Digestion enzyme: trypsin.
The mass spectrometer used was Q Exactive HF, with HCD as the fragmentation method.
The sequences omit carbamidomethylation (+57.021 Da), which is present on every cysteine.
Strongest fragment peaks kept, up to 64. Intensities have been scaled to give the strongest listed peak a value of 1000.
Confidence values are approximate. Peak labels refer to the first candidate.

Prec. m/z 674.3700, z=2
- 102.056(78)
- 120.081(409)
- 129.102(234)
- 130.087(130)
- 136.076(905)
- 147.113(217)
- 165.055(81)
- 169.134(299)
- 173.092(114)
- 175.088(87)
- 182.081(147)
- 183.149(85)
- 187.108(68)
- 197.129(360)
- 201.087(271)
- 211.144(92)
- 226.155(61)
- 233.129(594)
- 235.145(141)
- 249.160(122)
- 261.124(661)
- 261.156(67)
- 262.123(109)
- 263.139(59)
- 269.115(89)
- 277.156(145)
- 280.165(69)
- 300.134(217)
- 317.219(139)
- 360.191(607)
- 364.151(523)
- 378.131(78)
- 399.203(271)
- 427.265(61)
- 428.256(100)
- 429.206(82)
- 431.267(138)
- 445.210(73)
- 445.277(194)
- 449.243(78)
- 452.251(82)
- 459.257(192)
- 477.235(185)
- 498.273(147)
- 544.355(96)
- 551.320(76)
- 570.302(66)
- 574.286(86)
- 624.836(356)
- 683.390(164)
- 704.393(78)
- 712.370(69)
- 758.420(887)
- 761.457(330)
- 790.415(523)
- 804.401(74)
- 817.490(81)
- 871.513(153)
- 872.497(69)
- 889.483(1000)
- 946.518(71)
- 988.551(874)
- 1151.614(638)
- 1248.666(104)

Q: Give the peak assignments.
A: y(1) +K (147.113), y(3) +GL (317.219), y(4) +Q (445.277), y(7) +DMV (790.415), y(8) +V (889.483), y(9) +V (988.551), y(10) +Y (1151.614), y(11) +P (1248.666), y(11)++ (624.836), b(2) +VP (197.129), b(3) +Y (360.191), b(4) +V (459.257), b(7) +VDM (804.401), y(1)-H2O (129.102), y(1)-NH3 (130.087), y(4)-H2O (427.265), a(2) (169.134), a(4) (431.267), int PY-CO (233.129), int YV-CO (235.145), int PY (261.124), int YV (263.139), int VVDM (445.210), int YVVD (477.235), int PYVVD (574.286), imm. Y (136.076)

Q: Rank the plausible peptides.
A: VPYVVDMVQGLK
How sure: 99%

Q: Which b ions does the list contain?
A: b2, b3, b4 and b7.

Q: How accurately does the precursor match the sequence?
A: -1.0 ppm, based on a calculated m/z of 674.3707.

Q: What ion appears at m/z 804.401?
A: The m/z 804.401 peak is b(7), meaning the first 7 residues (VPYVVDM), charge 1+.